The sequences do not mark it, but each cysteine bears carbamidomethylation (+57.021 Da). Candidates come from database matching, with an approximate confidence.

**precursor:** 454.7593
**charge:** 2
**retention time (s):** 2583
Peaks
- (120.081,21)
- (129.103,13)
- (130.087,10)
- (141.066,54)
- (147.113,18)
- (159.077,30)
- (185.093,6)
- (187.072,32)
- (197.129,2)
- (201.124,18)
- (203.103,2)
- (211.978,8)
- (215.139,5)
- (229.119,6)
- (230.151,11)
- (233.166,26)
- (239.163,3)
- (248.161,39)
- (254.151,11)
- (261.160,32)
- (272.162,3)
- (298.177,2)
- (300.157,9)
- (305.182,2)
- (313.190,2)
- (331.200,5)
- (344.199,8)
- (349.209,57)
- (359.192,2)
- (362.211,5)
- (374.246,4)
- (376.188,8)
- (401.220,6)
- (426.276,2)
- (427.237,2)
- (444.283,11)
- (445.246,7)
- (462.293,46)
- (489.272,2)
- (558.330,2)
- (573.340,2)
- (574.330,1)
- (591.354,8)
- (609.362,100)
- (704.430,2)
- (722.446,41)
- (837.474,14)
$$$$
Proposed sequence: ADIFLTTK [near certain, 99%]
PTMs: none; Elemental formula: C42H69N9O13; Bonds covered: 7 of 7; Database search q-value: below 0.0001; Source protein: Oxidoreductase, aldo/keto reductase family (BruAb2_0178, Q579R2); Neutral mass: 907.504 Da; Residues whose order the peaks leave open: none
Assigned peaks: {"120.081": "immonium F", "129.103": "y1-H2O", "130.087": "y1-NH3", "147.113": "y1", "159.077": "a2", "185.093": "int TT-H2O", "187.072": "b2", "197.129": "int LT-H2O", "201.124": "int DI-CO", "203.103": "int TT", "215.139": "int LT", "229.119": "int DI", "230.151": "y2-H2O", "233.166": "int IF-CO", "248.161": "y2", "261.160": "int IF", "272.162": "a3", "300.157": "b3", "305.182": "y5(2+)", "331.200": "y3-H2O", "344.199": "int FLT-H2O", "349.209": "y3", "362.211": "int FLT", "374.246": "int IFL", "376.188": "int DIF", "444.283": "y4-H2O", "462.293": "y4", "489.272": "int DIFL", "591.354": "y5-H2O", "609.362": "y5", "704.430": "y6-H2O", "722.446": "y6", "837.474": "y7"}

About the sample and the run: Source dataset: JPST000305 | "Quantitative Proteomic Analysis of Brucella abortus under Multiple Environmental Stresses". This sample is of Brucella abortus origin. Experimental condition: strain: 104-M; material: cells. Proteolytic enzyme: trypsin. Tandem mass spectra were obtained on Q Exactive.